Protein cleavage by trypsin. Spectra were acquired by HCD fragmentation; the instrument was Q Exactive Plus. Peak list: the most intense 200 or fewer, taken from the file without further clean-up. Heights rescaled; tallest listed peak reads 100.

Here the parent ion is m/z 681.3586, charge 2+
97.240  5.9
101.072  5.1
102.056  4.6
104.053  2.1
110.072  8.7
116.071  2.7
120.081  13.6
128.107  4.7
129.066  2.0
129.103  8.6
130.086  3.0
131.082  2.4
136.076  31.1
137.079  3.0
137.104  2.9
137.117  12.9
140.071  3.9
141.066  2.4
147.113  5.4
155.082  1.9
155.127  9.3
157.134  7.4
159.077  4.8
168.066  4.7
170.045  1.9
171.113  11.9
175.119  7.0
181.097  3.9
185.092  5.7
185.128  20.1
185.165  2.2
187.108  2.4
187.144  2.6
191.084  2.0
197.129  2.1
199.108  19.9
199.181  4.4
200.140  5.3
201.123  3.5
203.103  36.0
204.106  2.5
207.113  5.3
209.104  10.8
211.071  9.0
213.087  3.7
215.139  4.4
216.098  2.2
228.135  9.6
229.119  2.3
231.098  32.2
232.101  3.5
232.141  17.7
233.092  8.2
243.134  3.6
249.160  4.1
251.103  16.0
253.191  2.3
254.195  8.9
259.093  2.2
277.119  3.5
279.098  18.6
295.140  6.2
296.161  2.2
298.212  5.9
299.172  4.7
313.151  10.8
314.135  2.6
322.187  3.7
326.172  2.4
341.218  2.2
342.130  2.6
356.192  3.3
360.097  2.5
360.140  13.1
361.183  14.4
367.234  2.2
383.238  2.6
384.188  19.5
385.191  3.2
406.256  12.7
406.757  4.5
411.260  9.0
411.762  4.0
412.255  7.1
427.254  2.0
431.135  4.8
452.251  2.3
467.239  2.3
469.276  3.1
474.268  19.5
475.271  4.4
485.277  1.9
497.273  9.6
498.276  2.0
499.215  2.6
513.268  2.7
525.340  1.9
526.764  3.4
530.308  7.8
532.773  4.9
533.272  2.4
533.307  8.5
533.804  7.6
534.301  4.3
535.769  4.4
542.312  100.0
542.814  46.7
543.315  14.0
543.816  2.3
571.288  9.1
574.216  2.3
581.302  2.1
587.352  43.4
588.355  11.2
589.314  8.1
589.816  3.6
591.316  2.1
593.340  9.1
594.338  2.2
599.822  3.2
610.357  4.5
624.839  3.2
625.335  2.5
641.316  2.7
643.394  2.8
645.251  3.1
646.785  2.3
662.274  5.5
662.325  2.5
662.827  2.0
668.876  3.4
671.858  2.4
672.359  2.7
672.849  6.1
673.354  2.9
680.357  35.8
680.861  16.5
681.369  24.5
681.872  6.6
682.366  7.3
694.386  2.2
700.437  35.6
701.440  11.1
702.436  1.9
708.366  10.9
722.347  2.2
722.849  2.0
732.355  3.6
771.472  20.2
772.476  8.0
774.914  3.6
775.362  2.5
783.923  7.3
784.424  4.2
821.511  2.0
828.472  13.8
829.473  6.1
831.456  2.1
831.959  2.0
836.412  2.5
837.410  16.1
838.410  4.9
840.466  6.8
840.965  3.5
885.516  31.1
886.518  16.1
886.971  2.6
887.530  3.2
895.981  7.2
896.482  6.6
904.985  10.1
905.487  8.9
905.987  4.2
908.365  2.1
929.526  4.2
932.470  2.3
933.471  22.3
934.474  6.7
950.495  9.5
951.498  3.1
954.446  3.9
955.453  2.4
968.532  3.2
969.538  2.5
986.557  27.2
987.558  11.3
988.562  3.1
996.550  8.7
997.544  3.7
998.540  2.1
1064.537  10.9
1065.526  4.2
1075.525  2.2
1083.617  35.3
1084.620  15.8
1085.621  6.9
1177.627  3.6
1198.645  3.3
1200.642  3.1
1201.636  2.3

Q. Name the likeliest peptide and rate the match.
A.
- YDPTNAILLQ[Deamidated]GR: high, 99%

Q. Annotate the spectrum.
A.
136.08 immonium Y
137.08 immonium Y+i
157.13 internal AI-28
171.11 internal PT-28
175.12 y1
181.10 internal PT-18
185.09 internal DP-28
185.13 internal AI
199.11 internal PT
213.09 internal DP
215.14 internal LQ[Deamidated]-28
216.10 internal TN
232.14 y2
243.13 internal LQ[Deamidated]
251.10 a2
279.10 b2
295.14 internal PTN-18
298.21 internal AIL
299.17 internal NAI
313.15 internal PTN
314.14 internal DPT
361.18 y3
384.19 internal PTNA
385.19 internal PTNA+i
412.26 internal NAIL
474.27 y4
475.27 y4+i
485.28 y9-17^2
497.27 internal PTNAI
498.28 internal PTNAI+i
533.31 y10-18^2
533.80 y10-18^2+i
534.30 y10-18^2+2i
542.31 y10^2
542.81 y10^2+i
543.32 y10^2+2i
543.82 y10^2+3i
574.22 b5-17
587.35 y5
588.36 y5+i
591.32 y11-17^2
599.82 y11^2
610.36 internal PTNAIL
645.25 b6-17
662.27 b6
672.85 precursor-17^2
673.35 precursor-17^2+i
700.44 y6
701.44 y6+i
771.47 y7
772.48 y7+i
775.36 b7
885.52 y8
886.52 y8+i
986.56 y9
987.56 y9+i
988.56 y9+2i
1083.62 y10
1084.62 y10+i
1085.62 y10+2i
1198.65 y11

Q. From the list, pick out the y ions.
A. y1, y2, y3, y4, y5, y6, y7, y8, y9, y10 and y11.

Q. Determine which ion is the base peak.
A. For m/z 542.312, the assignment is y10^2: the last 10 residues (PTNAILLQGR), charge 2+.

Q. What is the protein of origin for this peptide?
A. Stress-induced-phosphoprotein 1 (Stip1, Q9VPN5), residues 101 to 112.